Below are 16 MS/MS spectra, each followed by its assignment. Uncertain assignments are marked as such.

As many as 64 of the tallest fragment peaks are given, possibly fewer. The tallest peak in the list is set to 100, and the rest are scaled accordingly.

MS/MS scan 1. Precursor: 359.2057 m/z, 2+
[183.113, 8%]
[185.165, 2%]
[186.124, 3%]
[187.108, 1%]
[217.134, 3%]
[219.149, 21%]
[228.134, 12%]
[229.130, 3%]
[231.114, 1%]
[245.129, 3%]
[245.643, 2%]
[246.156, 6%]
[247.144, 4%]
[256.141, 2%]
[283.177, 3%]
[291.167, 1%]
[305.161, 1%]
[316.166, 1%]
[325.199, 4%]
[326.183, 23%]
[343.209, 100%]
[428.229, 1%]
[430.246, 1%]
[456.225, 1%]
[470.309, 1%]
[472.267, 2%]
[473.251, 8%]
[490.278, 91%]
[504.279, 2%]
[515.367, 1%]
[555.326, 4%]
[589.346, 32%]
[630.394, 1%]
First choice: GAVFPAR - moderate, 80% or other - very weak, 20%
Precursor neutral mass: 716.397 Da
Assigned peaks: FP-CO internal at 217.134, VF-CO internal at 219.149, b3 at 228.134, y2-NH3 at 229.130, FP internal at 245.129, y4^2 at 245.643, y2 at 246.156, VF internal at 247.144, FPA internal at 316.166, y3-H2O at 325.199, y3-NH3 at 326.183, y3 at 343.209, y4-H2O at 472.267, y4-NH3 at 473.251, y4 at 490.278, y5 at 589.346

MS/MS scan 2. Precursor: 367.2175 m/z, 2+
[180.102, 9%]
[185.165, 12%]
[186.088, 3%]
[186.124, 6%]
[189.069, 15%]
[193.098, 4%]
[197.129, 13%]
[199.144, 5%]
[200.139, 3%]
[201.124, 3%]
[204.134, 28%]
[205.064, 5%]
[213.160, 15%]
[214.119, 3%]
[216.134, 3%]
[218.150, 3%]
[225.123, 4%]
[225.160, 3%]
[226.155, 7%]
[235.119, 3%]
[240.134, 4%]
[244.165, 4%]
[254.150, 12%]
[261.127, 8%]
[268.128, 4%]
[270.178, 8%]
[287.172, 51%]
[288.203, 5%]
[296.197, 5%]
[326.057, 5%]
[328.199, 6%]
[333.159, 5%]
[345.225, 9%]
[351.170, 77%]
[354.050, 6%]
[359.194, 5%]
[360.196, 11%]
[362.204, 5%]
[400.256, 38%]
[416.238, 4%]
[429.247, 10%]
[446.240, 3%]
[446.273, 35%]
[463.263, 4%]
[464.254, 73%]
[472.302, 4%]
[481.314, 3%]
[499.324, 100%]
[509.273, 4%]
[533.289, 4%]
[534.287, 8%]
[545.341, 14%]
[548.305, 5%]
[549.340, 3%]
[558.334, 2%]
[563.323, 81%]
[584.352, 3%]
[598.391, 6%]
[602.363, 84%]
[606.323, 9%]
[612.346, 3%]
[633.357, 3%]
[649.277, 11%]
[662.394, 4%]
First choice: AVVLM[Oxidation]GK - strong, 90%
Calculated mass: 732.4204 Da; Matched intensity: 55%; Backbone bonds with an ion: 5 of 6; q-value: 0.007; Precursor neutral mass: 732.420 Da
Assigned peaks: y2-H2O at 186.124, y2 at 204.134, b3 at 270.178, y3-CH4SO at 287.172, y3-H2O at 333.159, y3 at 351.170, VLM[Oxidation] internal at 360.196, y4-CH4SO at 400.256, y4-H2O at 446.240, y4 at 464.254, y5-CH4SO at 499.324, y5 at 563.323, y6-CH4SO at 598.391, y6 at 662.394

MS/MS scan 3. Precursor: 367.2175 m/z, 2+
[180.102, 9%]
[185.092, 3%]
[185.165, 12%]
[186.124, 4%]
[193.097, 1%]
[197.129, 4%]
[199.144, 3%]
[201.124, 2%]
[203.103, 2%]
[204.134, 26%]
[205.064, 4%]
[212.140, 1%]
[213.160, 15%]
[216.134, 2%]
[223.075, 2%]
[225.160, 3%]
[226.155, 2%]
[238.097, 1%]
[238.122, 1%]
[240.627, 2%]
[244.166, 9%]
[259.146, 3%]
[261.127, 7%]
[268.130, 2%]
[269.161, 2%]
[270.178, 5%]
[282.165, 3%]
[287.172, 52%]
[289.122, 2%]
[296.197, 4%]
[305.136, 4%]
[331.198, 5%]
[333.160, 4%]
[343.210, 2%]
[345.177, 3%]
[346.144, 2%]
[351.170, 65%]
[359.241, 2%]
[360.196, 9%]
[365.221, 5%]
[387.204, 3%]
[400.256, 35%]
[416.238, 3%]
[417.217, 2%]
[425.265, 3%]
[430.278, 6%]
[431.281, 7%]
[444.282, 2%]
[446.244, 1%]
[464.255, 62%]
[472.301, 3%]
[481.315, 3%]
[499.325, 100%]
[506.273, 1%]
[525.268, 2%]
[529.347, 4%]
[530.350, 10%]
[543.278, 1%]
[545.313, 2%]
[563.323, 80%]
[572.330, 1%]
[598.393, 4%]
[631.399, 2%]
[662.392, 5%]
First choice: AVVLM[Oxidation]GK - strong, 90%
Calculated mass: 732.4204 Da; Matched intensity: 73%; Backbone bonds with an ion: 5 of 6; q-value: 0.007; Precursor neutral mass: 732.420 Da
Assigned peaks: y2-H2O at 186.124, y2 at 204.134, b3 at 270.178, y5^2 at 282.165, y3-CH4SO at 287.172, y3-H2O at 333.160, y3 at 351.170, VLM[Oxidation] internal at 360.196, y4-CH4SO at 400.256, VLM[Oxidation]G internal at 417.217, y4-H2O at 446.244, y4 at 464.255, y5-CH4SO at 499.325, y5 at 563.323, y6-CH4SO at 598.393, y6 at 662.392

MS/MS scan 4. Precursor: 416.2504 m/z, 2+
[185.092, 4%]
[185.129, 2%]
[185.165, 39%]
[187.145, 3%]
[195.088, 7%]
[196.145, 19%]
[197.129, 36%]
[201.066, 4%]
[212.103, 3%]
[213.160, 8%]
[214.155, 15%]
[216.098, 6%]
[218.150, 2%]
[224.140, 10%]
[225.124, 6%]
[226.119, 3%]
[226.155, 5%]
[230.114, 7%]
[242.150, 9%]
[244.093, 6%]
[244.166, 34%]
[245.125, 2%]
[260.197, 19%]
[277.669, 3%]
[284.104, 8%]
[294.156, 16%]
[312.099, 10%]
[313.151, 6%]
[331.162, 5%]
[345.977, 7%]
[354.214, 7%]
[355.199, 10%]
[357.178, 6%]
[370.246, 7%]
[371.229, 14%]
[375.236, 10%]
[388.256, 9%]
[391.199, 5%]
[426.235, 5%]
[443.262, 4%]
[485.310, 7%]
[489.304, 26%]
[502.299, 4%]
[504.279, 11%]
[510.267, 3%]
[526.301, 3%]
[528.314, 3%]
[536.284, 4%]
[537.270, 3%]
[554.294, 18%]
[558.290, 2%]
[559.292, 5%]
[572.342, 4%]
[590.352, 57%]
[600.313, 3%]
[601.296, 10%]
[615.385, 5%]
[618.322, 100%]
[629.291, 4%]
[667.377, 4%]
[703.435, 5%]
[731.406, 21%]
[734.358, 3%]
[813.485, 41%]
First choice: QLTTQLK - strong, 95%
Calculated mass: 830.4862 Da; Matched intensity: 30%; Backbone bonds with an ion: 5 of 6; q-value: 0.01; Precursor neutral mass: 830.486 Da
Assigned peaks: a2 at 214.155, b2-H2O at 224.140, b2-NH3 at 225.124, b2 at 242.150, y2 at 260.197, TTQ-H2O internal at 313.151, TTQ internal at 331.162, y3-H2O at 370.246, y3-NH3 at 371.229, y3 at 388.256, b4-H2O at 426.235, y4 at 489.304, b5-H2O at 554.294, y5-H2O at 572.342, y5 at 590.352, b6-H2O at 667.377, y6 at 703.435

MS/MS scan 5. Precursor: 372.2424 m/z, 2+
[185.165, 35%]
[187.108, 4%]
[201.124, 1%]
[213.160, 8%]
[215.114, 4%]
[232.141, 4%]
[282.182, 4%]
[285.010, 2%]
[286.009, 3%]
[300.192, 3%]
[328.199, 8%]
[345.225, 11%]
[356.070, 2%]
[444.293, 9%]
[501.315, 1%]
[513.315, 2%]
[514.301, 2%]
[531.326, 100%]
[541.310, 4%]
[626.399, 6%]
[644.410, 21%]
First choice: VLSVLGR - strong, 95%
Calculated mass: 742.4701 Da; Matched intensity: 95%; Backbone bonds with an ion: 5 of 6; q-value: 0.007; Precursor neutral mass: 742.470 Da
Assigned peaks: a2 at 185.165, SV internal at 187.108, LS internal at 201.124, b2 at 213.160, y2-NH3 at 215.114, y2 at 232.141, b3-H2O at 282.182, b3 at 300.192, y3-NH3 at 328.199, y3 at 345.225, y4 at 444.293, y5-H2O at 513.315, y5-NH3 at 514.301, y5 at 531.326, y6-H2O at 626.399, y6 at 644.410

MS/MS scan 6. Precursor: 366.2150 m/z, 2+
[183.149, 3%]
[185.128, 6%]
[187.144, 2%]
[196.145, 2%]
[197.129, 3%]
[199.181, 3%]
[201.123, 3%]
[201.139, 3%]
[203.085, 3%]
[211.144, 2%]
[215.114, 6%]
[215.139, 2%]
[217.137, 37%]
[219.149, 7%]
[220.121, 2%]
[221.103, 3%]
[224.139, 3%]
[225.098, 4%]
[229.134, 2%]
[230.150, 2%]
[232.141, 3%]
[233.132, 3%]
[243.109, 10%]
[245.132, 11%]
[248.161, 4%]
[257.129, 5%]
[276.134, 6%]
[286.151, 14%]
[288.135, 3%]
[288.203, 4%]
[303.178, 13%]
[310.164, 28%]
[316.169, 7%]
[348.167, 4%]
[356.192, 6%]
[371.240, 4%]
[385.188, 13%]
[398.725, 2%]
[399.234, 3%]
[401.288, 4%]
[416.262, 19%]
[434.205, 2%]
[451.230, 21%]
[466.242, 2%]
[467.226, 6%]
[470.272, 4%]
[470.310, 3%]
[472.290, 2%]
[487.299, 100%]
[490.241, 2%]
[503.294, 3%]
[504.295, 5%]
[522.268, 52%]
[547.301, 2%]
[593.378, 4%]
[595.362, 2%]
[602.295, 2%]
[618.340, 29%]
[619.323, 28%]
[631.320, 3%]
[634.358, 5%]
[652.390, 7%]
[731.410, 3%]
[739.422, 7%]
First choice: LMALAGR - strong, 90%
Calculated mass: 730.4160 Da; Matched intensity: 46%; Backbone bonds with an ion: 5 of 6; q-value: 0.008; Precursor neutral mass: 730.415 Da
Assigned peaks: AL internal at 185.128, MA internal at 203.085, y2-NH3 at 215.114, a2 at 217.137, y2 at 232.141, b2 at 245.132, y3-NH3 at 286.151, y3 at 303.178, b3 at 316.169, y4-NH3 at 399.234, y4 at 416.262, y5-NH3 at 470.272, y5 at 487.299, y6 at 618.340

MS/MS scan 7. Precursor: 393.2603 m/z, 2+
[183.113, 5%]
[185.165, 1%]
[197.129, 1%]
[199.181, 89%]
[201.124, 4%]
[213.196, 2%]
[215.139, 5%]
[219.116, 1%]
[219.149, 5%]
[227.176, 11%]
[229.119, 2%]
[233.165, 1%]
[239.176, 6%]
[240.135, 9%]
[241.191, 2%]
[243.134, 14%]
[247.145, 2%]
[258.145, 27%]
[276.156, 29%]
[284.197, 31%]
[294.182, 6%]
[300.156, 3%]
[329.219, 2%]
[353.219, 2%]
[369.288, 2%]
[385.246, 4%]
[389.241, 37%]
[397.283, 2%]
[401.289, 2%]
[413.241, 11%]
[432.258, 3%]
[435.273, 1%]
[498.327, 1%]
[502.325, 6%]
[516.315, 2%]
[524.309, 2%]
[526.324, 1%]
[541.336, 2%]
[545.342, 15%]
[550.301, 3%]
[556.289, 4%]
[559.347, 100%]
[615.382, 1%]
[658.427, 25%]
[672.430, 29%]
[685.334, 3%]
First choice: LIGILEK - strong, 85% or other - very weak, 15%
Calculated mass: 784.5058 Da; Matched intensity: 76%; Backbone bonds with an ion: 5 of 6; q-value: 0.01; Precursor neutral mass: 784.506 Da
Assigned peaks: a2 at 199.181, LE-CO internal at 215.139, b2 at 227.176, LE internal at 243.134, y2-H2O at 258.145, y2 at 276.156, b3 at 284.197, a4 at 369.288, y3 at 389.241, b4 at 397.283, GILE internal at 413.241, y4 at 502.325, y5-H2O at 541.336, y5 at 559.347, y6 at 672.430

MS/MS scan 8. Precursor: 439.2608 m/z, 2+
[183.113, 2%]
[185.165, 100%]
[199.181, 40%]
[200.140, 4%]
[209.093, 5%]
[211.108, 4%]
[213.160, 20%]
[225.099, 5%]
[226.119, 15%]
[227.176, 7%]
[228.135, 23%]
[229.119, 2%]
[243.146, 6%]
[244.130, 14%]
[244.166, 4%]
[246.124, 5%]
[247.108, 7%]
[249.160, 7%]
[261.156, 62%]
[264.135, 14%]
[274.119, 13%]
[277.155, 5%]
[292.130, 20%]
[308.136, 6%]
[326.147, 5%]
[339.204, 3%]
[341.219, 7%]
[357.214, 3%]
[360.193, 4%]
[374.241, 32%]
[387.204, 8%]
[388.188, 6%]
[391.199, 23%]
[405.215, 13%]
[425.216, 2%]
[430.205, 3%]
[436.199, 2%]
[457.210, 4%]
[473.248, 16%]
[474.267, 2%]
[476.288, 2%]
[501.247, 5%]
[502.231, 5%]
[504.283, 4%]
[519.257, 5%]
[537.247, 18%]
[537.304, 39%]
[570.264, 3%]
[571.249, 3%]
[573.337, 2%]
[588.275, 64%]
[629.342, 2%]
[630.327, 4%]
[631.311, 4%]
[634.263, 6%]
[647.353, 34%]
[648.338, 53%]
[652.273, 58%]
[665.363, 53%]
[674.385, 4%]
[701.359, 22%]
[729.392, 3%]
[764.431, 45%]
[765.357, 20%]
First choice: IVQYINK - strong, 90%
Calculated mass: 876.5069 Da; Matched intensity: 56%; Backbone bonds with an ion: 5 of 6; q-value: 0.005; Precursor neutral mass: 876.507 Da
Assigned peaks: a2 at 185.165, VQ-CO internal at 200.140, b2 at 213.160, VQ internal at 228.135, y2-H2O at 243.146, y2-NH3 at 244.130, YI-CO internal at 249.160, y2 at 261.156, QY-CO internal at 264.135, YI internal at 277.155, QY internal at 292.130, b3 at 341.219, y3-NH3 at 357.214, y3 at 374.241, VQY internal at 391.199, QYI internal at 405.215, a4 at 476.288, b4 at 504.283, QYIN internal at 519.257, y4 at 537.304, y5-NH3 at 648.338, y5 at 665.363, y6 at 764.431

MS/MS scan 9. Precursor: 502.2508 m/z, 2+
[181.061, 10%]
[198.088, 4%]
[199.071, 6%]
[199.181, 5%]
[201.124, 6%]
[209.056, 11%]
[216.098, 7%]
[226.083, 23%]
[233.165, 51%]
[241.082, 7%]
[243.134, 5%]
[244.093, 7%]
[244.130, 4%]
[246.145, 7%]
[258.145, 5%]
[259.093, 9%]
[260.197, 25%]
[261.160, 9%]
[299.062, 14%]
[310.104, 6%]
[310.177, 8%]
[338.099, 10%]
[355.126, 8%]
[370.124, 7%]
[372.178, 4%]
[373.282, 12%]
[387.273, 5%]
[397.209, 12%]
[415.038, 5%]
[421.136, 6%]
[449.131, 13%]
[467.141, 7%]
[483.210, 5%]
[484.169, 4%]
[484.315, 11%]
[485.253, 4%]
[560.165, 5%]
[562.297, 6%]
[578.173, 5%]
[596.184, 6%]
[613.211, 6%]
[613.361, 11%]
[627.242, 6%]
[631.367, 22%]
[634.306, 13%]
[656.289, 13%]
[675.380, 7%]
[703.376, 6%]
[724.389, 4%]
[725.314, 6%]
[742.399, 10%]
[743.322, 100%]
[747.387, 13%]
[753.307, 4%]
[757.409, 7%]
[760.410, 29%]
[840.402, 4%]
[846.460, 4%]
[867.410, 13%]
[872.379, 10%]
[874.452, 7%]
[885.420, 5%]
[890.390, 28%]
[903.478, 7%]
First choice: ENEEELIK - strong, 95%
Calculated mass: 1002.4870 Da; Matched intensity: 27%; Backbone bonds with an ion: 5 of 7; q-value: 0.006; Precursor neutral mass: 1002.487 Da
Assigned peaks: a2 at 216.098, b2-H2O at 226.083, b2 at 244.093, y2 at 260.197, b3-H2O at 355.126, EEL internal at 372.178, y3 at 373.282, b4-H2O at 484.169, y4-H2O at 484.315, b5-H2O at 613.211, y5-H2O at 613.361, y5 at 631.367, y6-H2O at 742.399, y6 at 760.410, y7 at 874.452

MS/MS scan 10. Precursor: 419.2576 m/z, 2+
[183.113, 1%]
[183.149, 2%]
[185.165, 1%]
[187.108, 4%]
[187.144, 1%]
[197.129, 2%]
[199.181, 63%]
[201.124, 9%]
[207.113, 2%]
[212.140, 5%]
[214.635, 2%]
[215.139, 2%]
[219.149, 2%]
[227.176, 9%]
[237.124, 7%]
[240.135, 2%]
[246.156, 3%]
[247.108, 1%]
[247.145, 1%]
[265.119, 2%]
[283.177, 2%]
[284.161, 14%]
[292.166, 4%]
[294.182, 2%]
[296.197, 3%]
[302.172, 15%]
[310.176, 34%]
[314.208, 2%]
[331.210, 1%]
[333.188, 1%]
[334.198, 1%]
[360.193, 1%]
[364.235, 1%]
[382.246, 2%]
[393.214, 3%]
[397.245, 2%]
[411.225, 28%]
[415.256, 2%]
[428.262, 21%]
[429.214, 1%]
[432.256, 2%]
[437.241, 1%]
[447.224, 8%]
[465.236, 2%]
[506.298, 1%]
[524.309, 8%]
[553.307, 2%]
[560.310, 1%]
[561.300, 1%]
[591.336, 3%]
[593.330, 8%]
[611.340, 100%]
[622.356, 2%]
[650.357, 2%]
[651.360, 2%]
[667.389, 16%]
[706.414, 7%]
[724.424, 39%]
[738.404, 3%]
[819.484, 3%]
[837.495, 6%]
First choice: IISLTYK - strong, 90%
Calculated mass: 836.5008 Da; Matched intensity: 77%; Backbone bonds with an ion: 5 of 6; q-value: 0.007; Precursor neutral mass: 836.501 Da
Assigned peaks: IS-H2O internal at 183.113, LT-CO internal at 187.144, LT-H2O internal at 197.129, a2 at 199.181, IS internal at 201.124, LT internal at 215.139, b2 at 227.176, TY-CO internal at 237.124, TY-H2O internal at 247.108, TY internal at 265.119, SLT-H2O internal at 284.161, y2-H2O at 292.166, b3-H2O at 296.197, SLT internal at 302.172, y2 at 310.176, b3 at 314.208, y3-H2O at 393.214, y3 at 411.225, ISLT internal at 415.256, SLTY internal at 465.236, y4-H2O at 506.298, y4 at 524.309, y5-H2O at 593.330, y5 at 611.340, y6-H2O at 706.414, y6 at 724.424

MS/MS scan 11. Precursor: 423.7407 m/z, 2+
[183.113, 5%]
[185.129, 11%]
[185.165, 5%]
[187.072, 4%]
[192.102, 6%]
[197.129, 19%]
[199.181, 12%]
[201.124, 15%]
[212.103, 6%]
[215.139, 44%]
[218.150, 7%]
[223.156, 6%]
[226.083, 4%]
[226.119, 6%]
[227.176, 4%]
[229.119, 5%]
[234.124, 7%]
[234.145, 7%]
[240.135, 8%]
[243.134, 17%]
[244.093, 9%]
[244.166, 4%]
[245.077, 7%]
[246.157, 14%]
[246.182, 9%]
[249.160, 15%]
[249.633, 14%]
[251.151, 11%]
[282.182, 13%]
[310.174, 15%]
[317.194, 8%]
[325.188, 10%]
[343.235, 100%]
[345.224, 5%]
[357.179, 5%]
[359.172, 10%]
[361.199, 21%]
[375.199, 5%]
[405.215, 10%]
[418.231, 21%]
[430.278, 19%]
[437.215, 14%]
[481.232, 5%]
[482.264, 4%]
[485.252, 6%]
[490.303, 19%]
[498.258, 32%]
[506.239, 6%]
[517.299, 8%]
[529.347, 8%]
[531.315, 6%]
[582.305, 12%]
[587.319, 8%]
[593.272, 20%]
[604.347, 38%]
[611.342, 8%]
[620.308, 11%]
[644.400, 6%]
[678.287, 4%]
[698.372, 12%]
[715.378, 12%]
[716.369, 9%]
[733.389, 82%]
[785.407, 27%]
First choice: IENFPVK - strong, 90%
Calculated mass: 845.4647 Da; Matched intensity: 40%; Backbone bonds with an ion: 5 of 6; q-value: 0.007; Precursor neutral mass: 845.467 Da
Assigned peaks: a2 at 215.139, b2 at 243.134, y2 at 246.182, y3 at 343.235, b3 at 357.179, NFP internal at 359.172, y4 at 490.303, y5-NH3 at 587.319, y5 at 604.347, y6-H2O at 715.378, y6-NH3 at 716.369, y6 at 733.389

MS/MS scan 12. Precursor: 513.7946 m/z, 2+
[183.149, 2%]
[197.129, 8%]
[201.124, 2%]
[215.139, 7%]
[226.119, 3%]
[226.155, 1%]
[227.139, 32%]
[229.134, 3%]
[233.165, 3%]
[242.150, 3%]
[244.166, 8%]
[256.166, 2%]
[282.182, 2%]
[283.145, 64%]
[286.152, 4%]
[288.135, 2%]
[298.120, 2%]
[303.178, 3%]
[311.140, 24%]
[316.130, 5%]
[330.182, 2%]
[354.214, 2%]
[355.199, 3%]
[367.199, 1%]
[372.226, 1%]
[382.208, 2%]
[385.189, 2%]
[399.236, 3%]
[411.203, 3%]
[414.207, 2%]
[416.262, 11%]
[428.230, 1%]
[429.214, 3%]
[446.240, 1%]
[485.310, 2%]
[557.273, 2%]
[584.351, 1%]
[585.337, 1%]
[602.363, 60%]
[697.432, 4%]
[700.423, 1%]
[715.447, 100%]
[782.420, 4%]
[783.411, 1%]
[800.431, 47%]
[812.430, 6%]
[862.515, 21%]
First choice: unassigned
Precursor neutral mass: 1025.575 Da

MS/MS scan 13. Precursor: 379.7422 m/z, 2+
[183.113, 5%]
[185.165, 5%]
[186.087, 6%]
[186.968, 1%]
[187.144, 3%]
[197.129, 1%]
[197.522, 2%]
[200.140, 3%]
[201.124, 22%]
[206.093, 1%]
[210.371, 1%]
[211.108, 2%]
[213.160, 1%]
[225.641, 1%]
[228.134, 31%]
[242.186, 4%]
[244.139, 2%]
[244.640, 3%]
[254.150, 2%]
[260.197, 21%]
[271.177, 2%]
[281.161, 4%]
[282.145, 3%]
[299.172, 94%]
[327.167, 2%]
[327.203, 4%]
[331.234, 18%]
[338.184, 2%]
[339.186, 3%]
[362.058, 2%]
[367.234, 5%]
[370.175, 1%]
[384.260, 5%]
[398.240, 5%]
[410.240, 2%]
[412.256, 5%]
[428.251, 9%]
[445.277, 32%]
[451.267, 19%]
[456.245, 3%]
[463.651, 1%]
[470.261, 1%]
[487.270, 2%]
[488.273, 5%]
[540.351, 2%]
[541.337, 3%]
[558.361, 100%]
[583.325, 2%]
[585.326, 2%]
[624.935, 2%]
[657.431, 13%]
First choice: TVINALK - strong, 90%
Calculated mass: 757.4698 Da; Matched intensity: 81%; Backbone bonds with an ion: 5 of 6; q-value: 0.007; Precursor neutral mass: 757.470 Da
Assigned peaks: b2-H2O at 183.113, VI-CO internal at 185.165, NA internal at 186.087, IN-CO internal at 200.140, b2 at 201.124, VI internal at 213.160, IN internal at 228.134, y2-H2O at 242.186, y2 at 260.197, INA internal at 299.172, VIN internal at 327.203, y3 at 331.234, VINA internal at 398.240, b4-H2O at 410.240, INAL internal at 412.256, b4 at 428.251, y4 at 445.277, y5-NH3 at 541.337, y5 at 558.361, y6 at 657.431

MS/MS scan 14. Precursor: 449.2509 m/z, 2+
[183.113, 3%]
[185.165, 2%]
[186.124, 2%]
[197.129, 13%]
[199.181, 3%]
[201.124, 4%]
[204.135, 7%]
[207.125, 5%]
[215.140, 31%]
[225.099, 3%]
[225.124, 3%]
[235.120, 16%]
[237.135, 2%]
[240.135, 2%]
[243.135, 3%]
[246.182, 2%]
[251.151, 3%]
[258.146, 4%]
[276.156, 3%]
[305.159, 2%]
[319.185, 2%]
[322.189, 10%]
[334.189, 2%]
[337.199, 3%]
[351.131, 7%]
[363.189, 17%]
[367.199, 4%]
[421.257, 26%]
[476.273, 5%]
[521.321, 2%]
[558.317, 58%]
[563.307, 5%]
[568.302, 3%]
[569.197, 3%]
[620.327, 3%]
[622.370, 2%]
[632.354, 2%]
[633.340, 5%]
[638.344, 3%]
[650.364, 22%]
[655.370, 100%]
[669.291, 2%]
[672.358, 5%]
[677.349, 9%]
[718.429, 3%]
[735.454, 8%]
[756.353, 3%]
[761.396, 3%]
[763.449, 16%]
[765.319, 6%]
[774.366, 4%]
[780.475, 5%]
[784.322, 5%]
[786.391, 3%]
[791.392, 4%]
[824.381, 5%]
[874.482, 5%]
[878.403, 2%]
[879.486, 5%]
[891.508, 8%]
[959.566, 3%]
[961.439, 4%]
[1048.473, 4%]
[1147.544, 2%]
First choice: ELPHVFR - moderate, 70% or other - very weak, 30%
Precursor neutral mass: 896.487 Da
Assigned peaks: PH-CO internal at 207.125, a2 at 215.140, b2-H2O at 225.124, PH internal at 235.120, HV internal at 237.135, b2 at 243.135, y2-NH3 at 305.159, y2 at 322.189, PHV internal at 334.189, y3 at 421.257, y4 at 558.317, y5-NH3 at 638.344, y5 at 655.370

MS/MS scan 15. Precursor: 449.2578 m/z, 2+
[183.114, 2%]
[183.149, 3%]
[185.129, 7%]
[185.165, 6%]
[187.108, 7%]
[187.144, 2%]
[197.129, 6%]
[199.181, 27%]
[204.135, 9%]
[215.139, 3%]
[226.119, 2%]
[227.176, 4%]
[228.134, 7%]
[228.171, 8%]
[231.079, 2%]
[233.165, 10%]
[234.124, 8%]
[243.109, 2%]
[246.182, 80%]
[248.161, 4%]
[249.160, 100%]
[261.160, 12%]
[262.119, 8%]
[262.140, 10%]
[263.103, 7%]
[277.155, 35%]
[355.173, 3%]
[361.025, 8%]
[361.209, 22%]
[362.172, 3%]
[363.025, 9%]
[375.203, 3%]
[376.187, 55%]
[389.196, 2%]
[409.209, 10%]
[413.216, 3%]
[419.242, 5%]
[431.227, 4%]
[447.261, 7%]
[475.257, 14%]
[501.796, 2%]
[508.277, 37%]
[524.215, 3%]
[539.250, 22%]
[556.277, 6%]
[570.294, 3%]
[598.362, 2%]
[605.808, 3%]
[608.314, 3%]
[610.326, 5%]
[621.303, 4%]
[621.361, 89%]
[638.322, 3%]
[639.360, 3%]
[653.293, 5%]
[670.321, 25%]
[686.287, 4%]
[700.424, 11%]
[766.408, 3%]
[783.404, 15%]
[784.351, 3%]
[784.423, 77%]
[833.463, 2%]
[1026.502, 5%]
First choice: IYLFDVK - strong, 90%
Calculated mass: 896.5008 Da; Matched intensity: 67%; Backbone bonds with an ion: 5 of 6; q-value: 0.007; Precursor neutral mass: 896.501 Da
Assigned peaks: y2-H2O at 228.171, LF-CO internal at 233.165, y2 at 246.182, a2 at 249.160, LF internal at 261.160, FD internal at 263.103, b2 at 277.155, y3 at 361.209, FDV internal at 362.172, LFD internal at 376.187, LFDV internal at 475.257, y4 at 508.277, YLFD internal at 539.250, y5 at 621.361, y6-H2O at 766.408, y6 at 784.423

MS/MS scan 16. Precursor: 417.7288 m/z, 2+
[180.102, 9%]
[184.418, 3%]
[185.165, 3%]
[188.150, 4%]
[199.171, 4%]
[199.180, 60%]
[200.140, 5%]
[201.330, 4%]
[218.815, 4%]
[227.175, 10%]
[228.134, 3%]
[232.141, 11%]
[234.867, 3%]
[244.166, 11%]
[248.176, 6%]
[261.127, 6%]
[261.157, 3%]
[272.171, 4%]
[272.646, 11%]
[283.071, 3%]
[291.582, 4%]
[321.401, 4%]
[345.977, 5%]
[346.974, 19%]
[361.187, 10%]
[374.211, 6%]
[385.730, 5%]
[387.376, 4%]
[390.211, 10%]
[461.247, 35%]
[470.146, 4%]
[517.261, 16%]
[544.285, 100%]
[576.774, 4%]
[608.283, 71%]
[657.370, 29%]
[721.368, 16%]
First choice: IIM[Oxidation]ATNR - moderate, 80% or other - very weak, 20%
Precursor neutral mass: 833.443 Da
Assigned peaks: a2 at 199.180, b2 at 227.175, IM[Oxidation] internal at 261.127, y6^2 at 361.187, b3 at 374.211, p-CH4SO^2 at 385.730, y3 at 390.211, y4 at 461.247, y5-CH4SO at 544.285, y5 at 608.283, y6-CH4SO at 657.370, y6 at 721.368

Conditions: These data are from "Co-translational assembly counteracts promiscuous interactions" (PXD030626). Organism: Saccharomyces cerevisiae. The study asks whether structural motifs in yeast nucleoporins drive co-translational assembly of nuclear pore subcomplexes. Quantitative mass spectrometry of StrepII-tagged Nsp1 pull-downs compared complex composition between Nup57 wild-type and Nup57 mutant strains (alpha-beta domain deletion and CCS1 chimeras with Nup82). Proteolytic enzyme: trypsin. The peptides were measured on Orbitrap Fusion Lumos. The software merged each recognised isotope cluster into one peak at charge 1.